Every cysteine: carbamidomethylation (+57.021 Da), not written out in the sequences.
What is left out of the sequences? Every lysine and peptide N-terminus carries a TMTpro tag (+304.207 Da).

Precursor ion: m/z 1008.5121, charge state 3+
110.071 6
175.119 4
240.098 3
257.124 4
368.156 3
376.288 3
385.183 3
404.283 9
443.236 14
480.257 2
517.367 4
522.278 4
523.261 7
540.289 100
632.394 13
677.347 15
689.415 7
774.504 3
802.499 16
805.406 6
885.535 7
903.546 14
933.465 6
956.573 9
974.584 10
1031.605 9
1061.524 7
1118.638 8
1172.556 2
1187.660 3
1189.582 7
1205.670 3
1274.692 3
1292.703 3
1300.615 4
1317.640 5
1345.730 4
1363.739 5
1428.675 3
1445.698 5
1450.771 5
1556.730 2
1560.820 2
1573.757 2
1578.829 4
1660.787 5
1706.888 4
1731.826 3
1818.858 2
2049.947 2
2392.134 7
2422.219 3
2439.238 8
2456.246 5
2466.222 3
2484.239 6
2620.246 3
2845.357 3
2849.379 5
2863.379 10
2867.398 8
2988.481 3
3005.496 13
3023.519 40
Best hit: VLDGLTAGSSSASQQQQQQQHPPGNR (very high)
Modifications: only the fixed ones
Precursor mass error: +0.1 ppm
Matched intensity: 87%
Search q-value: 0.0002
Measured neutral mass: 3022.514 Da
Order taken from the database: P23-N25
Fragment assignments:
| m/z | ion |
|---|---|
| 110.071 | immonium H |
| 175.119 | y1 |
| 257.124 | QQ internal |
| 376.288 | a1 |
| 385.183 | QQQ internal |
| 404.283 | b1 |
| 443.236 | y4 |
| 517.367 | b2 |
| 523.261 | y5-NH3 |
| 540.289 | y5 |
| 632.394 | b3 |
| 677.347 | y6 |
| 689.415 | b4 |
| 774.504 | a5 |
| 802.499 | b5 |
| 805.406 | y7 |
| 885.535 | b6-H2O |
| 903.546 | b6 |
| 933.465 | y8 |
| 956.573 | b7-H2O |
| 974.584 | b7 |
| 1031.605 | b8 |
| 1061.524 | y9 |
| 1118.638 | b9 |
| 1172.556 | y10-NH3 |
| 1187.660 | b10-H2O |
| 1189.582 | y10 |
| 1205.670 | b10 |
| 1274.692 | b11-H2O |
| 1292.703 | b11 |
| 1300.615 | y11-NH3 |
| 1317.640 | y11 |
| 1345.730 | b12-H2O |
| 1363.739 | b12 |
| 1428.675 | y12-NH3 |
| 1445.698 | y12 |
| 1450.771 | b13 |
| 1556.730 | y13-NH3 |
| 1560.820 | b14-H2O |
| 1573.757 | y13 |
| 1578.829 | b14 |
| 1660.787 | y14 |
| 1706.888 | b15 |
| 1731.826 | y15 |
| 1818.858 | y16 |
| 2049.947 | y19 |
| 2392.134 | y23 |
| 2456.246 | a21 |
| 2466.222 | b21-H2O |
| 2484.239 | b21 |
| 2620.246 | y25 |
| 3023.519 | p |

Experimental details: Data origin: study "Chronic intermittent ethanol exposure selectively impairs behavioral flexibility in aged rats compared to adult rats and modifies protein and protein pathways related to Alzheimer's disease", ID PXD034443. Taxon: Rattus norvegicus. Conditions of this sample: material: hippocampus; time: aged (70 weeks old at start); tmt mix: ethanol gavage and water gavage rats; fraction: 17. Proteins were cut into peptides with trypsin. Mass spectrometer used: Q Exactive HF.